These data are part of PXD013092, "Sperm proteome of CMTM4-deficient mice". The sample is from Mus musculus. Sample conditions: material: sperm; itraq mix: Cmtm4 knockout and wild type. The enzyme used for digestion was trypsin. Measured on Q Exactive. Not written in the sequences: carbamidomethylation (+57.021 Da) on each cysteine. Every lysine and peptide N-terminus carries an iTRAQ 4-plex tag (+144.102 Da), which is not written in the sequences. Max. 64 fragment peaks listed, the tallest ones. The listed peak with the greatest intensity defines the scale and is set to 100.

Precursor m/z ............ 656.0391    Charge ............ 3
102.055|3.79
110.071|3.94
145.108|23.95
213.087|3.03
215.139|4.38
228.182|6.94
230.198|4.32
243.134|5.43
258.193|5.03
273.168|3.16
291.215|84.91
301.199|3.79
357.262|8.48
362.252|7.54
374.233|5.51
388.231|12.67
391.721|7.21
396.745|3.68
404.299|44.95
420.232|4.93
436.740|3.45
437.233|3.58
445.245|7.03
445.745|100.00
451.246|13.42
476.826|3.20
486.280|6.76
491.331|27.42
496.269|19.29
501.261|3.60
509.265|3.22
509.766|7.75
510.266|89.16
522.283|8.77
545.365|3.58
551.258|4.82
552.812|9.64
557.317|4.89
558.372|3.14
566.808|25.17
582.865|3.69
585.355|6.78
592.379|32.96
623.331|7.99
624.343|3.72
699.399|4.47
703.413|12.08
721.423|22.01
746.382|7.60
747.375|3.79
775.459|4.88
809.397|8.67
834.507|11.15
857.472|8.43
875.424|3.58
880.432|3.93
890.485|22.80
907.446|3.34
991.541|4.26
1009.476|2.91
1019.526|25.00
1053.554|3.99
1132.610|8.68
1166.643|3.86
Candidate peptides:
1. QKTEDELLETSLK, 0.99
Formula: C77[13C]9H148N19[15N]3O29 | Precursor mass error: -2.1 ppm | Matched intensity: 71% | Bonds covered: 11 of 12 | Species: Mus musculus | Observed mass: 1965.095 Da | Residues the ladder does not order: T3-E4
Peak annotations:
b5²⁺ 445.745
b6²⁺ 510.266
y1 291.215
y2 404.299
y4 592.379
y3 491.331
b7²⁺ 566.808
b6 1019.526
tag ion 145.108
b5 890.485
y5 721.423
b4²⁺ 388.231
y5-H2O 703.413
y6 834.507
b7 1132.610
EL internal 243.134
b4 775.459
EL-CO internal 215.139
E immonium 102.055
b6-H2O²⁺ 501.261
b2 545.365
b5-NH3²⁺ 437.233
b5-H2O²⁺ 436.740
b1 273.168